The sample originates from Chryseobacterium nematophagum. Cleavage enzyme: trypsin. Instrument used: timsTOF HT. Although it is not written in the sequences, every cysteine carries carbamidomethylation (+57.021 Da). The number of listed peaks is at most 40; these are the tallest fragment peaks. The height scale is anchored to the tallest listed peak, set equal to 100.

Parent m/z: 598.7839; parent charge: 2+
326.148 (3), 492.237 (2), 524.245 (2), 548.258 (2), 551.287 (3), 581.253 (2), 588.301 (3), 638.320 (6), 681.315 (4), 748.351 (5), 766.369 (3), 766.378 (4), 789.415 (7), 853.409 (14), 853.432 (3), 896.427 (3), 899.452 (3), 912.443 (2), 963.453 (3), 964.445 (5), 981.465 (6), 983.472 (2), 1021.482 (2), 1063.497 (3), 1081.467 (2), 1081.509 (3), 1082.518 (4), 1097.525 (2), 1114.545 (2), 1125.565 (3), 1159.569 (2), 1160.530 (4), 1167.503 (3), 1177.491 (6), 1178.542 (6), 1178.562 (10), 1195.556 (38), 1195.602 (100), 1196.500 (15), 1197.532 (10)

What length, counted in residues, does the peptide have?
It contains 11 residues.

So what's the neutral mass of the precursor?
By the relation M = (m/z − 1.00728) × 2, M is 1195.553 Da.

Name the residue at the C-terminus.
K (lysine).

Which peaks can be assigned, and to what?
551.287 [y5], 638.320 [y6 +S], 766.378 [y7 +Q], 853.409 [y8 +S], 981.465 [y9 +Q], 1082.518 [y10 +T], 789.415 [y8-CH4SO], 963.453 [y9-H2O], 964.445 [y9-NH3], 326.148 [b3-H2O]

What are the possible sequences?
{"NTQSQSGM(+15.99)ISK": "near certain, 99%"}